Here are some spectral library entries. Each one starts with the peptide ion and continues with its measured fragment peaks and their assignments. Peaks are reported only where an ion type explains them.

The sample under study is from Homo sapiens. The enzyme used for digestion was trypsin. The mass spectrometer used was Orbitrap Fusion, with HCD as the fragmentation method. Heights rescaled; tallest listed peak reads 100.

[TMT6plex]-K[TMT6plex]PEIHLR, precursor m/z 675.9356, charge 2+
110.071   16 <Imm-H>
175.119   78 <y1+>
230.170   59 <intact tag>
532.337   37 <b5++>
538.346   40 <y4+>
559.433   13 <a1+>
587.429   63 <b1+>
588.883   16 <b6++>
666.927   20 <precursor-H2O++>
667.423   100 <precursor-NH3++>
764.442   69 <y6+>
813.525   36 <b3+>
926.611   14 <b4+>
1063.667   25 <b5+>
How sure: 0.98

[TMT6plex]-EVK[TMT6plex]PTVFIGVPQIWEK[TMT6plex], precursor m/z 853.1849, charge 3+
226.119   20 <int(PQ)>
230.170   11 <intact tag>
339.203   10 <int(PQI)>
359.214   3 <b1+>
376.276   19 <y1+>
408.273   4 <b3++>
458.281   3 <b2+>
505.319   16 <y2+>
506.787   3 <y6-NH3++>
507.325   6 <b5++>
515.300   17 <y6++>
556.858   22 <b6++>
630.393   43 <b7++>
686.935   22 <b8++>
691.398   43 <y3+>
715.445   100 <b9++>
764.980   39 <b10++>
804.483   25 <y4+>
815.541   11 <b3+>
877.536   3 <b12++>
932.544   7 <y5+>
1029.594   84 <y6+>
1112.710   5 <b6+>
1128.663   3 <y7+>
1185.685   11 <y8+>
1259.776   6 <b7+>
1298.762   4 <y9+>
1372.856   5 <b8+>
1429.883   11 <b9+>
1500.953   4 <a10+>
1528.952   16 <b10+>
How sure: 0.99

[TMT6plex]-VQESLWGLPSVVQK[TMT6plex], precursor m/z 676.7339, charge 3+
157.097   5 <int(PS-CO)>
159.092   26 <Imm-W>
167.082   11 <int(PS-H2O)>
185.092   11 <int(PS)>
230.170   14 <intact tag>
244.108   4 <int(WG)>
266.150   12 <int(PSV-H2O)>
284.160   13 <int(PSV)>
302.205   4 <y3++>
329.239   4 <b1+>
376.276   30 <y1+>
383.229   5 <int(PSVV)>
443.782   29 <y6++>
457.296   4 <b2+>
487.309   7 <y2-NH3+>
504.334   53 <y2+>
586.339   8 <b3+>
603.403   55 <y3+>
655.362   6 <b4-H2O+>
673.372   20 <b4+>
702.472   15 <y4+>
758.462   6 <a5+>
768.446   8 <b5-H2O+>
786.457   51 <b5+>
789.504   17 <y5+>
868.546   4 <y6-H2O+>
886.557   87 <y6+>
972.536   18 <b6+>
1029.557   100 <b7+>
1114.648   9 <a8+>
1142.641   42 <b8+>
How sure: 0.99

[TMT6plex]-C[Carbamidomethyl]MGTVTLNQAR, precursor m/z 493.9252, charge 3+
175.119   18 <y1+>
201.123   5 <int(TV)>
230.170   9 <intact tag>
243.109   8 <int(NQ)>
246.156   9 <y2+>
374.215   12 <y3+>
390.201   33 <b1+>
471.231   14 <y4-NH3+>
488.258   96 <y4+>
521.241   20 <b2+>
578.263   44 <b3+>
584.315   5 <y5-NH3+>
601.342   63 <y5+>
651.316   24 <a4+>
661.301   47 <b4-H2O+>
679.311   90 <b4+>
685.362   7 <y6-NH3+>
702.390   100 <y6+>
750.385   7 <a5+>
760.370   8 <b5-H2O+>
778.380   23 <b5+>
801.459   14 <y7+>
861.417   16 <b6-H2O+>
879.428   12 <b6+>
How sure: 0.99

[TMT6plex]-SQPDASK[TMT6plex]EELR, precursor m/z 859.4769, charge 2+
175.119   18 <y1+>
230.170   37 <intact tag>
288.203   22 <y2+>
317.202   20 <b1+>
445.261   33 <b2+>
531.312   16 <y7++>
657.340   34 <b4+>
772.414   9 <b10++>
850.471   32 <precursor-H2O++>
850.966   100 <precursor-NH3++>
1061.614   45 <y7+>
1273.696   45 <y9+>
1401.752   9 <y10+>
1430.751   17 <b9+>
1543.827   13 <b10+>
How sure: 0.99